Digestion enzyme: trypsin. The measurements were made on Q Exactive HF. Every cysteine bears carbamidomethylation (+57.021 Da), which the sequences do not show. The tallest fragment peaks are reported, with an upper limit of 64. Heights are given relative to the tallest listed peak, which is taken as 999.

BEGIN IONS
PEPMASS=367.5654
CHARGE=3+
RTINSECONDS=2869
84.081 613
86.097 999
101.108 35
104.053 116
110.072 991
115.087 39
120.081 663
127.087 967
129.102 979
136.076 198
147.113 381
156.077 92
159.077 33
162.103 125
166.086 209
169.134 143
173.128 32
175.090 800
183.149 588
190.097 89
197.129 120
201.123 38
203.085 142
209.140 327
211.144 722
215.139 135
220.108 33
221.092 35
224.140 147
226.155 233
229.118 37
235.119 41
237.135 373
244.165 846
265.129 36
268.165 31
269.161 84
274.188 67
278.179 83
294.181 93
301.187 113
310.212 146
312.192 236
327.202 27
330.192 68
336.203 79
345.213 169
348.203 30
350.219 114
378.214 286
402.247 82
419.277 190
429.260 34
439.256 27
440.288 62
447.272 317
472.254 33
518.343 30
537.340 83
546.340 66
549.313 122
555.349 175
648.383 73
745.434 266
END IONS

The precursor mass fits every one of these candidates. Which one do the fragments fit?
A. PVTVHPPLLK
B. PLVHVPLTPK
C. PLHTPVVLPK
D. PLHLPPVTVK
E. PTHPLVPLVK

It's B: PLVHVPLTPK. The counts of b and y ions that match are 2 for A, 10 for B, 5 for C, 3 for D and 1 for E.

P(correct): 0.99
Assignments:
147.113 → y(1)
244.165 → y(2)
345.213 → y(3)
555.349 → y(5)
278.179 → y(5)++
211.144 → b(2)
310.212 → b(3)
447.272 → b(4)
224.140 → b(4)++
546.340 → b(5)
129.102 → y(1)-H2O
226.155 → y(2)-H2O
327.202 → y(3)-H2O
440.288 → y(4)-H2O
537.340 → y(5)-H2O
183.149 → a(2)
419.277 → a(4)
518.343 → a(5)
169.134 → int(VP-CO)
197.129 → int(VP)
209.140 → int(VH-CO)
215.139 → int(LT)
237.135 → int(VH)
294.181 → int(PLT-H2O)
312.192 → int(PLT)
336.203 → int(VHV)
350.219 → int(LVH)
84.081 → imm(K-NH3)
86.097 → imm(L/I)
101.108 → imm(K)
110.072 → imm(H)